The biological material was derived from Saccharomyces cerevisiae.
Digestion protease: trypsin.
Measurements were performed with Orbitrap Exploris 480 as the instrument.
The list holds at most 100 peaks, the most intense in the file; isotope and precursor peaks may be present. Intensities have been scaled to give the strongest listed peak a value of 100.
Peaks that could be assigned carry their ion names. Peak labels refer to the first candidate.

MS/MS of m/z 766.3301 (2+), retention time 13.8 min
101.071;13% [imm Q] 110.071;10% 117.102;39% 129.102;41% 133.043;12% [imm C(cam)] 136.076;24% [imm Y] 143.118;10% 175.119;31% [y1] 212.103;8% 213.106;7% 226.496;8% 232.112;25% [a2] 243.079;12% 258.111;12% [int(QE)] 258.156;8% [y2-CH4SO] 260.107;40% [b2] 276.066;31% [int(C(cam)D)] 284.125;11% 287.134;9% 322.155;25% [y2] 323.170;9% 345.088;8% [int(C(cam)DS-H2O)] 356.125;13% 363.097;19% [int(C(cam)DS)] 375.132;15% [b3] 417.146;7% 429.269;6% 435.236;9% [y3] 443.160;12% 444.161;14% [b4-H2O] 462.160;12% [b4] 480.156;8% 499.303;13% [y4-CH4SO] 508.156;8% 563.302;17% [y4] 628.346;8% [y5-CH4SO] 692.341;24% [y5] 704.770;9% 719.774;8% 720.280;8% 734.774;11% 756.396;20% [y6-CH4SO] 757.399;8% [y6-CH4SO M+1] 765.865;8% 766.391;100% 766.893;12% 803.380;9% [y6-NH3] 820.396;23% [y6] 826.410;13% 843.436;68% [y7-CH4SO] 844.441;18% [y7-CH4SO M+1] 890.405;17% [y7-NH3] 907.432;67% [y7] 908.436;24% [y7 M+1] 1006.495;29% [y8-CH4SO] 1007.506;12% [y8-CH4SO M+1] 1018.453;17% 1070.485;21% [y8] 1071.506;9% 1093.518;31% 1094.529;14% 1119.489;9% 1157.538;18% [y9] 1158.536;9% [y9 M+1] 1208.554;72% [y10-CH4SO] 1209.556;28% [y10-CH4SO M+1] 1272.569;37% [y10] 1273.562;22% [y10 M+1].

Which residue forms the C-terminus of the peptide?
R = arginine.

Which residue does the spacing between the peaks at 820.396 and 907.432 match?
Gap of 87.036 observed, consistent with residue mass 87.032 for serine (S).

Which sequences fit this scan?
VC(cam)DSYSQEQIM(ox)R [near certain]

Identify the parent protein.
Protein DIA2 (DIA2, Q08496), residues 44 to 55.

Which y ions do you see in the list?
y1, y2, y3, y4, y5, y6, y7, y8, y9 and y10.

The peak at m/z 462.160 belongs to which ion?
The peak at m/z 462.160 belongs to b4, i.e. the first 4 residues (VCDS), charge 1+.

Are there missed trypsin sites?
No site was missed.